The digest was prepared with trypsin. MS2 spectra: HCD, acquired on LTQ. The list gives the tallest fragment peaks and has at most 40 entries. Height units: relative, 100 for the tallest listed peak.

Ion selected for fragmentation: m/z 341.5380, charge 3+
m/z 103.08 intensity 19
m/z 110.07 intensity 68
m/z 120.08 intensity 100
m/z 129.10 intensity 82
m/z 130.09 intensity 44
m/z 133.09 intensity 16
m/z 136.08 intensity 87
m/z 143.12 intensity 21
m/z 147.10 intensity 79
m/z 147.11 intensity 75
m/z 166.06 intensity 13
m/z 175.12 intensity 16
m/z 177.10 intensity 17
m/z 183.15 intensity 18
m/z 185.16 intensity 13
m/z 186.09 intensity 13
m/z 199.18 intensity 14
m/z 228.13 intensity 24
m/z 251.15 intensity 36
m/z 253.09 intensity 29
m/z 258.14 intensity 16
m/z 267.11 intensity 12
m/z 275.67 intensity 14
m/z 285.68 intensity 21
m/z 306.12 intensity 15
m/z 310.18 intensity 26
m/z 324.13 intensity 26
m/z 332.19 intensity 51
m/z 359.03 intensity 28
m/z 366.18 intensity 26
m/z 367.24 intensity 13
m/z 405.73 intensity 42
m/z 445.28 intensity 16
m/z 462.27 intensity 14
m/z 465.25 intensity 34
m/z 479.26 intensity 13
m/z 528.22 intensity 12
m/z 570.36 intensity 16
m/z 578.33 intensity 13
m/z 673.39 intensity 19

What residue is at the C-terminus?
Lysine, written K.

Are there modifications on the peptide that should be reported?
None to report.

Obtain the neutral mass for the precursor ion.
1021.592 Da, the result of (m/z minus 1.00728) times 3.

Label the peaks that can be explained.
110.07 is immonium H, 129.10 is y1-H2O+, 130.09 is y1-NH3+, 147.11 is y1+, 185.16 is a2+, 258.14 is y2-NH3+, 332.19 is y3+, 366.18 is LHD internal, 405.73 is y7++, 445.28 is y4+, 462.27 is y8++, 465.25 is b4+, 479.26 is LHDL internal, 578.33 is b5+, 673.39 is y6+

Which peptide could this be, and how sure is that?
VLHDLLGQK
Estimated confidence: 99%
Also possible: none close

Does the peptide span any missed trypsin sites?
Count: 0.

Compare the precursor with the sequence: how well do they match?
Computed m/z 341.5380, giving +0.1 ppm error.

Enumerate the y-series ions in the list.
y1, y3, y4, y6, y7 and y8.

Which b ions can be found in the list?
b4 and b5.